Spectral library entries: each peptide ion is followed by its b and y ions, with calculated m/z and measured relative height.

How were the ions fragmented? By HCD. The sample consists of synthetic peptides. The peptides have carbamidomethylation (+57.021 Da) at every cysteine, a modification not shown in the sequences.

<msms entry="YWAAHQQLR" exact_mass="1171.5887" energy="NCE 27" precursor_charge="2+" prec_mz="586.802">
<mzs>175.12 288.20 341.19 350.15 376.71 412.23 416.26 421.19 492.22 505.27 544.32 629.28 681.38 752.42 757.34 823.45 885.40 998.48 1009.53</mzs>
<intensities>9 3 13 41 11 47 8 25 5 47 24 5 43 40 3 100 3 3 4</intensities>
<ion>"y1" "y2" "y5^2" "b2" "y6^2" "y7^2" "y3" "b3" "b4" "y8^2" "y4" "b5" "y5" "y6" "b6" "y7" "b7" "b8" "y8"</ion>
</msms>

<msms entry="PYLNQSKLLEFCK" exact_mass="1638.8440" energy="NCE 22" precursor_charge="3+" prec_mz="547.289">
<mzs>147.11 261.12 307.14 374.21 405.21 416.22 454.21 469.26 472.76 488.25 512.78 529.31 576.81 583.25 593.83 616.31 633.83 667.36 690.37 696.34 703.34 747.38 771.90 809.42 831.44</mzs>
<intensities>7 36 4 7 8 7 12 4 18 4 4 11 4 19 8 6 22 4 100 20 6 3 59 15 5</intensities>
<ion>"y1" "b2" "y2" "b3" "y6^2" "b7^2" "y3" "y7^2" "b8^2" "b4" "y8^2" "b9^2" "y9^2" "y4" "b10^2" "b5" "y10^2" "b11^2" "y11^2" "y5" "b6" "b12^2" "y12^2" "y6" "b7"</ion>
</msms>

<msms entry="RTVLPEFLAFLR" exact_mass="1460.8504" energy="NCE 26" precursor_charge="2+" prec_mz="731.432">
<mzs>175.12 470.31 478.78 514.30 587.83 696.40 766.46 843.47 956.56 992.56 1027.59 1174.66 1287.75 1305.76</mzs>
<intensities>100 31 17 30 16 55 84 18 28 51 41 15 79 77</intensities>
<ion>"y1" "b4" "b8^2" "b9^2" "b10^2" "b6" "y6" "b7" "b8" "y8" "b9" "b10" "b11" "y11"</ion>
</msms>

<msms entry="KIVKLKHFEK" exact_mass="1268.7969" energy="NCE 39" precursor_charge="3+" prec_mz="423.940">
<mzs>147.11 212.12 242.19 276.16 280.64 341.25 401.23 423.22 465.28 469.35 514.82 560.28 571.36 582.43 688.38 801.46 929.56 1028.63</mzs>
<intensities>74 3 33 27 17 23 3 62 27 9 22 100 3 4 45 65 43 7</intensities>
<ion>"y1" "y3^2" "b2" "y2" "y4^2" "b3" "y6^2" "y3" "y7^2" "b4" "y8^2" "y4" "y9^2" "b5" "y5" "y6" "y7" "y8"</ion>
</msms>

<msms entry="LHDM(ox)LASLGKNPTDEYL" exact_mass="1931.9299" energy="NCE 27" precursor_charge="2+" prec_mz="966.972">
<mzs>132.10 251.15 295.17 366.18 424.21 513.21 598.81 626.30 647.33 697.33 697.86 737.34 755.37 784.37 819.89 851.38 897.45 901.42 910.43 954.47 979.47 1036.49 1082.57 1149.58 1196.61 1236.61 1307.65 1420.73 1509.74 1567.77 1638.78 1682.79</mzs>
<intensities>4 100 19 33 2 29 10 44 6 55 16 82 56 28 79 21 43 89 31 15 14 47 22 19 41 31 27 9 6 8 3 14</intensities>
<ion>"y1" "b2" "y2" "b3" "y3" "b4" "b11^2" "b5" "b12^2" "b6" "b13^2" "y6" "b14^2" "b7" "b15^2" "y7" "b8" "b16^2" "y16^2" "b9" "y8" "y9" "b10" "y10" "b11" "y11" "y12" "y13" "b14" "y14" "b15" "y15"</ion>
</msms>

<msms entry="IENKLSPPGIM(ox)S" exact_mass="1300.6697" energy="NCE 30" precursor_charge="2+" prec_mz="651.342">
<mzs>243.13 253.09 357.18 366.17 391.72 423.19 440.25 468.76 485.27 520.24 525.30 598.36 598.82 617.30 685.39 704.33 782.44 817.41 879.49 936.51 945.51 1049.60 1059.55 1188.59</mzs>
<intensities>14 54 6 4 1 2 1 7 9 19 7 13 4 100 48 8 5 1 2 16 2 21 7 2</intensities>
<ion>"b2" "y2" "b3" "y3" "b7^2" "y4" "b8^2" "b9^2" "b4" "y5" "b10^2" "b5" "b11^2" "y6" "b6" "y7" "b7" "y8" "b8" "b9" "y9" "b10" "y10" "y11"</ion>
</msms>

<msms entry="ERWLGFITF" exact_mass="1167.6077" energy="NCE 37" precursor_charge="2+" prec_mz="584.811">
<mzs>166.09 267.13 286.15 380.22 395.21 472.23 502.27 585.31 642.34 789.40 902.49 1003.54</mzs>
<intensities>66 54 10 1 1 5 3 8 36 100 26 6</intensities>
<ion>"y1" "y2" "b2" "y3" "b6^2" "b3" "b8^2" "b4" "b5" "b6" "b7" "b8"</ion>
</msms>

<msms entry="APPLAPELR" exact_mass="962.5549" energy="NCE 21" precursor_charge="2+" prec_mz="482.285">
<mzs>169.10 175.12 266.15 288.20 379.23 398.24 446.77 450.27 514.30 585.34 698.42 795.47 892.53</mzs>
<intensities>38 1 4 1 5 28 49 12 17 11 5 100 1</intensities>
<ion>"b2" "y1" "b3" "y2" "b4" "y7^2" "y8^2" "b5" "y4" "y5" "y6" "y7" "y8"</ion>
</msms>

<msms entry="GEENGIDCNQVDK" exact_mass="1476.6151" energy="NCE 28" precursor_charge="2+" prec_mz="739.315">
<mzs>147.11 187.07 262.14 316.11 361.21 430.16 439.69 487.18 489.27 496.23 524.74 581.76 600.26 603.31 646.28 710.80 715.29 763.34 875.32 878.37 989.36 991.45 1048.47 1117.42 1162.52 1216.49 1291.56 1331.52</mzs>
<intensities>7 28 27 9 13 6 1 6 6 1 1 6 4 10 8 1 2 24 1 100 1 17 34 1 19 2 5 1</intensities>
<ion>"y1" "b2" "y2" "b3" "y3" "b4" "y7^2" "b5" "y4" "y8^2" "y9^2" "y10^2" "b6" "y5" "y11^2" "y12^2" "b7" "y6" "b8" "y7" "b9" "y8" "y9" "b10" "y10" "b11" "y11" "b12"</ion>
</msms>

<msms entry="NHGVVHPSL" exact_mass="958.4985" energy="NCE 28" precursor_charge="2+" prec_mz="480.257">
<mzs>110.07 132.10 219.13 252.11 309.13 316.19 322.67 371.19 408.20 414.71 423.24 453.25 507.27 552.31 644.33 651.38 708.40 845.46</mzs>
<intensities>8 3 9 57 8 100 12 4 12 18 29 8 26 5 59 4 59 1</intensities>
<ion>"Imm-H" "y1" "y2" "b2" "b3" "y3" "b6^2" "b7^2" "b4" "b8^2" "y8^2" "y4" "b5" "y5" "b6" "y6" "y7" "y8"</ion>
</msms>

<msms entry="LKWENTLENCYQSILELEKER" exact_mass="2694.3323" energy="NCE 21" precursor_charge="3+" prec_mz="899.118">
<mzs>175.12 242.19 304.16 402.22 428.27 432.26 458.76 515.30 557.31 558.82 561.30 622.85 671.35 674.38 704.38 726.33 772.40 784.39 790.36 803.43 833.88 841.41 885.48 905.94 916.51 962.48 1011.49 1013.00 1014.53 1029.59 1070.02 1116.63 1132.55 1134.54 1227.58 1244.68 1261.12</mzs>
<intensities>9 67 4 4 13 11 9 4 15 6 8 4 4 10 8 3 7 7 6 16 16 23 15 27 24 19 5 16 8 6 32 13 6 24 100 3 5</intensities>
<ion>"y1" "b2" "y2" "y6^2" "b3" "y3" "y7^2" "y8^2" "b4" "y9^2" "y4" "y10^2" "b5" "y5" "y11^2" "b11^2" "b6" "y12^2" "b12^2" "y6" "b13^2" "y13^2" "b7" "y14^2" "y7" "y15^2" "b16^2" "y16^2" "b8" "y8" "y17^2" "y9" "b18^2" "y18^2" "y19^2" "y10" "b20^2"</ion>
</msms>

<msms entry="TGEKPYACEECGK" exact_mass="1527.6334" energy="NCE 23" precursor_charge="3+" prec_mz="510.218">
<mzs>147.11 159.08 204.13 288.12 311.63 338.67 364.16 374.19 391.64 427.16 454.20 493.21 518.72 557.22 621.27 622.25 676.33 685.79 714.30 747.37 782.28 853.32 907.40 1113.43</mzs>
<intensities>3 29 5 8 4 6 12 30 50 13 25 32 9 9 27 55 17 62 100 35 43 8 4 7</intensities>
<ion>"y1" "b2" "y2" "b3" "y5^2" "b6^2" "y3" "b7^2" "y6^2" "y7^2" "b8^2" "y4" "b9^2" "y9^2" "y10^2" "y5" "b6" "y11^2" "y12^2" "b7" "y6" "y7" "b8" "y9"</ion>
</msms>